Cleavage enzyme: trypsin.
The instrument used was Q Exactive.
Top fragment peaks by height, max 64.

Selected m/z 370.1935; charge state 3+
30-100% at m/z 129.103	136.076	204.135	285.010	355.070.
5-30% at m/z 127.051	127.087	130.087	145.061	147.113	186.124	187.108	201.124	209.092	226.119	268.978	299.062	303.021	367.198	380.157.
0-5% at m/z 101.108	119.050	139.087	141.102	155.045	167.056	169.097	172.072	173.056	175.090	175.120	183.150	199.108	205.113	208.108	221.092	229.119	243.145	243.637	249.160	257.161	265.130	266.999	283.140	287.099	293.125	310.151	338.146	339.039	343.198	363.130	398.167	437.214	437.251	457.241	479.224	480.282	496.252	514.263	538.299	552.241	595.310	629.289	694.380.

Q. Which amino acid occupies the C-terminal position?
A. It is lysine (K).

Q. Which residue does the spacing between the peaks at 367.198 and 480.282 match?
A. A residue mass of 113.084, that of leucine or isoleucine (L/I), matches the observed gap of 113.084.

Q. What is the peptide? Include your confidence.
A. DGNKVDIYGK (prob. 99%)

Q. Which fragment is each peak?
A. 101.108 (imm. K); 129.103 (y1-18); 130.087 (y1-17); 136.076 (imm. Y); 145.061 (a2); 147.113 (y1); 155.045 (b2-18); 173.056 (b2); 186.124 (y2-18); 187.108 (y2-17); 204.135 (y2); 287.099 (b3); 343.198 (internal-KVD); 367.198 (y3); 398.167 (b4-17); 457.241 (internal-NKVD); 480.282 (y4); 496.252 (b5-18); 514.263 (b5); 595.310 (y5); 629.289 (b6); 694.380 (y6)

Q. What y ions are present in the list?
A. y1, y2, y3, y4, y5 and y6.